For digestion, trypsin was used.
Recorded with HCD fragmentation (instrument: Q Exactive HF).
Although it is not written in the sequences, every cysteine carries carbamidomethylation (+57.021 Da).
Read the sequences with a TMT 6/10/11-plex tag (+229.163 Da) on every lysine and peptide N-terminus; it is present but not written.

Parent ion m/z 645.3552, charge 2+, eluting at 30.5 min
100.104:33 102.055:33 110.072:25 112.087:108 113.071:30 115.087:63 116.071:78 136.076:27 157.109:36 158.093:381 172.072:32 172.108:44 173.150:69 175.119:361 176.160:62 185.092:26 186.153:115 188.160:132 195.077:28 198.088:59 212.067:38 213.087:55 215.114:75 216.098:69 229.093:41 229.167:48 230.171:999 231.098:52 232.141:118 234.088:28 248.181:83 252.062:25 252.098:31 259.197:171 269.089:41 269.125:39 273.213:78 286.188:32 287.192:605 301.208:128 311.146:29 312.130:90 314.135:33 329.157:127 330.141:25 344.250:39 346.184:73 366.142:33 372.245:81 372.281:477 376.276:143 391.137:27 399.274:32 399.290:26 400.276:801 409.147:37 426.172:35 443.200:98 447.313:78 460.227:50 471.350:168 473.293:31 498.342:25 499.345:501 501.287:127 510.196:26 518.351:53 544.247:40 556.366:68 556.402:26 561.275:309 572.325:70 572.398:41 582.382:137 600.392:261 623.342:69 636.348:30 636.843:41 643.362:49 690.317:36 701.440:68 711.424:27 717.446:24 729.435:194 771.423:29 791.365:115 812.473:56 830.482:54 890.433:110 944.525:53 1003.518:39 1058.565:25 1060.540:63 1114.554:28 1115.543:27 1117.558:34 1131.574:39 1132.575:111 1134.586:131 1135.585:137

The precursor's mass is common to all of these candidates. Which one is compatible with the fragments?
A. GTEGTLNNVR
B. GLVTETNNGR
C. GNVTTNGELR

It is B, GLVTETNNGR. b and y ion matches: 3 for A, 17 for B and 3 for C.

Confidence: near certain, 99%
Annotated peaks: 102.055 is imm E, 112.087 is imm R-NH3, 157.109 is y1-H2O, 158.093 is y1-NH3, 172.072 is int(NG), 175.119 is y1, 198.088 is int(TN-H2O), 213.087 is int(TE-H2O), 215.114 is y2-NH3, 216.098 is int(TN), 229.093 is int(NN), 230.171 is whole tag, 231.098 is int(TE), 232.141 is y2, 259.197 is a1, 287.192 is b1, 312.130 is int(TNN-H2O), 329.157 is y3-NH3, 330.141 is int(TNN), 346.184 is y3, 372.281 is a2, 400.276 is b2, 443.200 is y4-NH3, 460.227 is y4, 471.350 is a3, 499.345 is b3, 544.247 is y5-NH3, 561.275 is y5, 572.398 is a4, 582.382 is b4-H2O, 600.392 is b4, 636.348 is prec-H2O²⁺, 636.843 is prec-NH3²⁺, 690.317 is y6, 701.440 is a5, 711.424 is b5-H2O, 729.435 is b5, 791.365 is y7, 812.473 is b6-H2O, 830.482 is b6, 890.433 is y8, 944.525 is b7, 1003.518 is y9, 1058.565 is b8